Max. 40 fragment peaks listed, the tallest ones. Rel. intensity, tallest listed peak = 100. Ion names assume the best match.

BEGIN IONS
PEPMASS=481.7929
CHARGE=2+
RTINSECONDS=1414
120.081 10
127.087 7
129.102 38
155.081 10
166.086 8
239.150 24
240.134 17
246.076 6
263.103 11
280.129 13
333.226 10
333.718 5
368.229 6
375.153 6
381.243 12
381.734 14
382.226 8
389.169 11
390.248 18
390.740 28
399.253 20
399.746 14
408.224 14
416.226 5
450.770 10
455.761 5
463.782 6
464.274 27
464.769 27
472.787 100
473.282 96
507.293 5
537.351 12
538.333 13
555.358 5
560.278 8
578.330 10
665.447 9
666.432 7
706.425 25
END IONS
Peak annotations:
* 166.086 = y1+
* 280.129 = y2+
* 408.224 = y3+
* 507.293 = y4+
* 578.330 = y5+
* 706.425 = y6+
* 555.358 = b5+
* 399.253 = b7++
* 263.103 = y2-NH3+
* 239.150 = b2-H2O+
* 240.134 = b2-NH3+
* 368.229 = b3-NH3+
* 537.351 = b5-H2O+
* 538.333 = b5-NH3+
* 665.447 = b6-H2O+
* 666.432 = b6-NH3+
* 333.226 = b6-H2O++
* 333.718 = b6-NH3++
* 390.248 = b7-H2O++
* 390.740 = b7-NH3++
* 472.787 = p-H2O++
* 473.282 = p-NH3++
* 120.081 = immonium F
Best match: QKKAVKNF
ID confidence: secure
Molecular formula: C44H75N13O11
Monoisotopic mass: 961.5709 Da
Precursor mass error: +0.4 ppm
Share of listed intensity explained: 69%
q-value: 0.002
Neutral mass: 961.571 Da

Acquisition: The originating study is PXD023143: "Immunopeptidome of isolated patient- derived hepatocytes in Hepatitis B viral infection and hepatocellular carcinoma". Species sampled: Homo sapiens. Experimental condition: extract: HLA-I bound peptides (immunoprecipitation). No protease digestion was performed before the peptides were measured. The measurements used Orbitrap Fusion Lumos as the mass spectrometer and HCD for fragmentation.